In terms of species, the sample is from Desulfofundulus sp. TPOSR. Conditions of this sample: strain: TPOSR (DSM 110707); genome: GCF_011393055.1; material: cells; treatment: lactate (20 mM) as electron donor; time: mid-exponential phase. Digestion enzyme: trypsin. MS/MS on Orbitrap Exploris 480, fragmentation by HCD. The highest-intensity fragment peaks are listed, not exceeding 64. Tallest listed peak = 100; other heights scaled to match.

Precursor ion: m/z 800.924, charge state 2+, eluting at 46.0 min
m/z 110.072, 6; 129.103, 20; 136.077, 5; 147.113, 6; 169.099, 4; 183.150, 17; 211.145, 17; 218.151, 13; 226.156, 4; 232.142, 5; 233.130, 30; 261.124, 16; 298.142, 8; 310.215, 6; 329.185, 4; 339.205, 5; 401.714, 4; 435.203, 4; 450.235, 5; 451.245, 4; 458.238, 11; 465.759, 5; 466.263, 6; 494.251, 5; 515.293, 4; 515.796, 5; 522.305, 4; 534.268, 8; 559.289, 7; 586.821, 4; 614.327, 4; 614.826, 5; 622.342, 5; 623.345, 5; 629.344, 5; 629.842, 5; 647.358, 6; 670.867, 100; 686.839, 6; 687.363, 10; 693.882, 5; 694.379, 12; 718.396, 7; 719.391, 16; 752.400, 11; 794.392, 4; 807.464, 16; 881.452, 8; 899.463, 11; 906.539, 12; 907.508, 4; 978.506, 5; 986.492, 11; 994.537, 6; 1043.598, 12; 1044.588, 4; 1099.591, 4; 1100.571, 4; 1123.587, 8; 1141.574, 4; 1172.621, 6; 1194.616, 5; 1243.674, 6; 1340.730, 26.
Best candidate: PYPAEHVLAYLEAK (confident, 99%)
Modified residues: none
Monoisotopic mass: 1599.8297 Da
Intensity explained: 60%
Bond coverage: 12 of 13
From protein: NADH-FMN oxidoreductase RutF, flavin reductase (DIM6/NTAB) family (SAMN02745219_01641, A0A1M6G5Z1)
Protein positions: 103-116
Observed mass: 1599.833 Da
Peak annotations: y(1) at 147.11; y(2) at 218.15; y(5) at 623.35; y(6) at 694.38; y(7) at 807.46; y(8) at 906.54; y(9) at 1043.60; y(9)++ at 522.31; y(10)++ at 586.82; y(11) at 1243.67; y(11)++ at 622.34; y(12) at 1340.73; y(12)++ at 670.87; y(13)++ at 752.40; b(2) at 261.12; b(7) at 794.39; b(9) at 978.51; b(10) at 1141.57; y(1)-H2O at 129.10; y(3)-H2O at 329.19; a(2) at 233.13; int(PA) at 169.10; int(PAE) at 298.14; int(PAEH) at 435.20; int(PAEHV) at 534.27; int(PAEHVL) at 647.36; imm. H at 110.07; imm. Y at 136.08